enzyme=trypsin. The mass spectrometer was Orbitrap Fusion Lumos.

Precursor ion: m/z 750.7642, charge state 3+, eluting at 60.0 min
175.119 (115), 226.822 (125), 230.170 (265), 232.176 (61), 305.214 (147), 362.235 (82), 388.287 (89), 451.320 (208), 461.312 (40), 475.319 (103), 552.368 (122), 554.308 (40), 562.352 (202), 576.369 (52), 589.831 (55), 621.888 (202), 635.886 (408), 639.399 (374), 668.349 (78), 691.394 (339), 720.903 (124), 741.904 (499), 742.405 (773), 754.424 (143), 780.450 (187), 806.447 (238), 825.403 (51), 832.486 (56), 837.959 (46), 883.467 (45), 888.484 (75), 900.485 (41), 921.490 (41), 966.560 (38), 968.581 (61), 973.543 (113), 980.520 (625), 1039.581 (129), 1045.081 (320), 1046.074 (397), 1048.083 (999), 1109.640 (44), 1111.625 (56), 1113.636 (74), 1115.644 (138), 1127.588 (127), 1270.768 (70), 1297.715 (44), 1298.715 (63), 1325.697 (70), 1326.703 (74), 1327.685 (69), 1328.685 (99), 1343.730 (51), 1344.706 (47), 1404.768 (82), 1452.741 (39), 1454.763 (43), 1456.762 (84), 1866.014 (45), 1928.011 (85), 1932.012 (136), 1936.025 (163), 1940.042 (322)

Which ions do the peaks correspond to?
y(6)	980.520
b(6) 2+	635.886
y(3)	639.399
b(4)	691.394
b(9) 2+	806.447
y(1)	451.320
b(5) 2+	562.352
y(8) 2+	780.450
cleaved tag	305.214
y(4)	754.424
y(7)	1127.588
y(2)	552.368
b(2)	475.319
b(1)	362.235
y(10) 2+	888.484
b(6)	1270.768
b(3)	576.369
y(9) 2+	837.959
y(5)	883.467
b(11) 2+	900.485

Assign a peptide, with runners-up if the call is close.
* [TMTpro]-GLTDK[TMTpro]FPEDSTK[TMTpro]: confident

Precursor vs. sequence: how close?
Referenced to the computed m/z of 750.7648, the error is -0.8 ppm.

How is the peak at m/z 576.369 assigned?
m/z 576.369 represents b(3), namely the first 3 residues (GLT), charge 1+.